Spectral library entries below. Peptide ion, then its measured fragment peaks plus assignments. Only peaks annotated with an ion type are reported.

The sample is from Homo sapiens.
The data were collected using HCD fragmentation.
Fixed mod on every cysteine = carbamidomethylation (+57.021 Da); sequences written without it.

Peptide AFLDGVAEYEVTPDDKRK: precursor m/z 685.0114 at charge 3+
(120.081 1.00) F immonium
(129.102 0.06) y1-H2O
(136.076 0.09) Y immonium
(173.129 0.05) internal VT-CO
(183.113 0.03) internal VT-H2O
(191.118 0.89) a2
(201.087 0.07) internal AE
(201.123 0.03) internal VT
(219.113 0.48) b2
(272.124 0.11) internal DGV
(286.139 0.03) internal LDG
(293.113 0.08) internal EY
(303.213 0.16) y2
(431.308 0.36) y3
(546.333 0.08) y4
(625.821 0.06) y10(2+)
(725.860 0.13) y12(2+)
(726.362 0.14) y12(2+) isotope
(740.409 0.03) y6-H2O
(758.414 0.29) y6
(794.892 0.05) y14-H2O(2+)
(803.906 0.12) y14(2+)
(804.410 0.19) y14(2+) isotope
(852.906 0.03) y15-NH3(2+)
(859.460 0.26) y7
(861.428 0.15) y15(2+)
(861.922 0.18) y15(2+) isotope
(909.454 0.03) y16-NH3(2+)
(909.963 0.04) y16-NH3(2+) isotope
(917.962 0.20) y16(2+)
(958.530 0.19) y8
(1069.568 0.05) y9-H2O
(1087.577 0.11) y9
(1250.628 0.09) y10
(1379.665 0.03) y11
(1450.709 0.03) y12
Confidence in the match: 0.99

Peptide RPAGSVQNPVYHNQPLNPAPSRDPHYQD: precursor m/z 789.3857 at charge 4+
(235.119 0.25) internal PH
(244.092 0.08) y2-H2O
(245.077 0.09) y2-NH3
(262.104 0.06) y2
(292.129 0.11) internal YQ
(301.131 0.09) internal YH
(325.188 0.10) internal PLN
(405.716 0.16) b8(2+)
(425.167 0.09) y3
(454.241 0.12) b9(2+)
(456.219 0.07) internal PSRD
(469.255 0.07) b5
(503.777 0.08) b10(2+)
(516.925 0.07) b14(3+)
(557.751 0.06) y9(2+)
(562.226 0.06) y4
(568.321 0.12) b6
(624.312 0.11) internal PAPSRD
(653.836 0.08) b12(2+)
(654.341 0.09) b12(2+) isotope
(659.279 0.70) y5
(696.380 0.16) b7
(710.860 0.15) b13(2+)
(711.356 0.15) b13(2+) isotope
(766.381 0.07) b14-NH3(2+)
(766.877 0.07) b14-NH3(2+) isotope
(774.887 0.50) b14(2+)
(785.134 0.07) precursor-NH3(4+)
(785.380 0.11) precursor-NH3(4+) isotope
(803.884 0.06) y14(2+)
(810.422 0.48) b8
(832.757 0.55) b23(3+)
(833.089 1.00) b23(3+) isotope
(879.958 0.12) b16(2+)
(880.459 0.15) b16(2+) isotope
(910.801 0.10) b25(3+)
(911.129 0.26) b25(3+) isotope
(936.979 0.33) b17(2+)
(937.476 0.47) b17(2+) isotope
(1006.546 0.21) b10
(1114.495 0.67) y9
(1141.608 0.08) a11
(1169.608 0.21) b11
(1282.585 0.16) y11
Confidence in the match: 0.99

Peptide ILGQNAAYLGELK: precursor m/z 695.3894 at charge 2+
(186.086 0.05) internal GQ
(199.181 0.58) a2
(227.174 0.29) b2
(260.196 0.10) y2
(446.262 0.14) y4
(559.342 0.10) y5
(722.405 0.17) y6
(793.441 0.37) y7
(864.487 0.16) y8
(978.525 0.40) y9
(1163.602 1.00) y11
Confidence in the match: 0.99

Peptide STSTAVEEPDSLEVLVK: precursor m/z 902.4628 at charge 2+
(130.086 0.07) y1-NH3
(147.112 0.06) y1
(171.076 0.08) b2-H2O
(189.086 0.08) b2
(258.108 0.07) b3-H2O
(359.154 0.14) b4-H2O
(359.192 0.14) internal STAV
(359.262 0.08) y3
(430.192 0.43) b5-H2O
(448.202 0.18) b5
(458.334 0.17) y4
(529.262 0.13) b6-H2O
(542.240 0.07) internal PDSLE
(787.346 0.06) b8-H2O
(787.484 0.08) y7
(884.388 0.05) b9-H2O
(999.570 1.00) y9
(1128.615 0.37) y10
(1239.635 0.07) y11-H2O
(1257.650 0.92) y11
(1356.729 0.41) y12
(1427.763 0.18) y13
Confidence in the match: 0.99